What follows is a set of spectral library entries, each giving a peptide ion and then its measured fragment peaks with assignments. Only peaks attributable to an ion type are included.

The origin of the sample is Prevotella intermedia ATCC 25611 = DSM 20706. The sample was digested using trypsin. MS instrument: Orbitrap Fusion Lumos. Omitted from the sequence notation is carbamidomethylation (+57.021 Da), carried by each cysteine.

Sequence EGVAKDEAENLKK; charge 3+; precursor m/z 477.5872
102.0546 | 196 a1
129.1019 | 999 y1-H2O
130.0860 | 106 y1-NH3
147.1125 | 176 y1
169.0606 | 71 b2-H2O
187.0711 | 38 b2
200.1392 | 184 int AK
228.1343 | 90 int NL
242.1860 | 42 int LK
244.0927 | 29 int EN
244.1292 | 34 int KD
257.1973 | 28 y2-H2O
268.1292 | 99 b3-H2O
275.2079 | 123 y2
307.1870 | 41 y5-H2O^2+
315.1662 | 31 int AKD
339.1666 | 47 b4-H2O
357.1769 | 42 b4
373.1720 | 38 int KDE
388.2920 | 74 y3
444.2091 | 62 int AKDE
471.5846 | 69 precursor-H2O^3+
471.9185 | 81 precursor-H2O^3+ M+1
485.3092 | 33 y4-NH3
502.3352 | 133 y4
529.2838 | 35 y9-NH3^2+
537.7938 | 72 y9^2+
538.2956 | 78 y9^2+ M+1
573.3123 | 109 y10^2+
582.2889 | 155 b6-H2O
613.3680 | 53 y5-H2O
631.3779 | 128 y5
651.3580 | 29 y12^2+
702.4141 | 76 y6
711.3312 | 164 b7-H2O
782.3683 | 51 b8-H2O
831.4578 | 38 y7
928.4728 | 25 y8-H2O
929.4637 | 29 y8-NH3
946.4844 | 109 y8
Posterior probability: 99%

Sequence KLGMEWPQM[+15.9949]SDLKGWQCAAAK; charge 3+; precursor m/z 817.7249
129.1019 | 999 y1-H2O
130.0862 | 125 y1-NH3
147.1125 | 270 y1
159.0911 | 127 W immonium
171.1126 | 77 int LG
218.1497 | 185 y2
226.1187 | 267 int PQ
318.1126 | 139 int GME
360.2220 | 96 y4
372.1659 | 89 int GWQ
510.2570 | 159 y9^2+
520.2556 | 131 y5
531.2960 | 115 a5
559.2896 | 135 b5
566.8013 | 126 y10^2+
575.2135 | 94 int PQM[+15.9949]SD
745.3701 | 354 b6
821.9036 | 196 y15-CH4SO^2+
853.9017 | 183 y15^2+
891.4123 | 419 y8
1011.4725 | 107 y17^2+
1019.5102 | 176 y9
1132.5947 | 92 y10
1334.6483 | 103 y12
Posterior probability: 99%

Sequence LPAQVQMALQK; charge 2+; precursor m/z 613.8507
86.0959 | 528 L/I immonium
101.0704 | 171 Q immonium
129.1017 | 514 y1-H2O
130.0857 | 148 y1-NH3
141.1017 | 238 int PA-CO
147.1122 | 310 y1
169.0966 | 364 int PA
183.1486 | 373 a2
200.1026 | 123 int AQ
211.1436 | 330 b2
228.1337 | 173 int QV
242.1496 | 106 int LQ
257.1602 | 195 y2-H2O
258.1444 | 243 y2-NH3
275.1708 | 156 y2
282.1807 | 117 b3
297.1552 | 605 int PAQ
359.1714 | 117 int VQM
388.2552 | 222 y3
396.2235 | 251 int PAQV
410.2393 | 171 b4
459.2921 | 213 y4
509.3077 | 106 b5
524.2825 | 121 int PAQVQ
548.7949 | 173 y10-NH3^2+
557.3076 | 999 y10^2+
590.3329 | 263 y5
701.3652 | 184 y6-NH3
718.3907 | 443 y6
817.4595 | 578 y7
839.4436 | 238 b8
928.4924 | 197 y8-NH3
945.5168 | 449 y8
999.5297 | 113 y9-NH3
1016.5550 | 675 y9
1113.6038 | 140 y10
Posterior probability: 99%

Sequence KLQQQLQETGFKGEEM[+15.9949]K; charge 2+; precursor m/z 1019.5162
129.1019 | 591 y1-H2O
147.1125 | 89 y1
230.1514 | 97 y2-CH4SO
294.1480 | 255 y2
352.2337 | 142 b3-H2O
353.2180 | 119 b3-NH3
370.2451 | 143 b3
481.2788 | 129 b4-NH3
545.2576 | 442 y5-CH4SO
609.2559 | 223 y5
609.3388 | 152 b5-NH3
673.3506 | 162 y6-CH4SO
737.3503 | 188 y6
739.4498 | 283 b6
867.5097 | 197 b7
877.4391 | 204 y8-CH4SO
890.4119 | 123 y15-NH3^2+
941.4360 | 142 y8
978.4937 | 328 y9-CH4SO
987.5186 | 999 precursor-CH4SO^2+
996.5496 | 106 b8
1010.5092 | 131 precursor-H2O^2+
1011.0073 | 328 precursor-NH3^2+
1042.4930 | 251 y9
1097.5978 | 130 b9
1107.5277 | 168 y10-CH4SO
1235.5941 | 243 y11-CH4SO
1273.6958 | 146 a11
1301.6910 | 187 b11
1348.6704 | 176 y12-CH4SO
1349.6779 | 218 y12-CH4SO M+1
1412.6744 | 120 y12
1615.8439 | 122 b14
Posterior probability: 99%

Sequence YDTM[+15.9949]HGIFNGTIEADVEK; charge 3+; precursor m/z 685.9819
110.0710 | 463 H immonium
120.0805 | 388 F immonium
129.1019 | 999 y1-H2O
130.0861 | 193 y1-NH3
136.0754 | 515 Y immonium
147.1125 | 388 y1
258.1447 | 152 y2-H2O
276.1548 | 120 y2
308.1736 | 71 int HGI
375.2243 | 133 y3
490.2505 | 200 y4
561.2882 | 193 y5
690.3301 | 277 y6
803.4164 | 288 y7
834.3454 | 158 b7
961.4830 | 103 y9
981.4095 | 114 b8
Posterior probability: 99%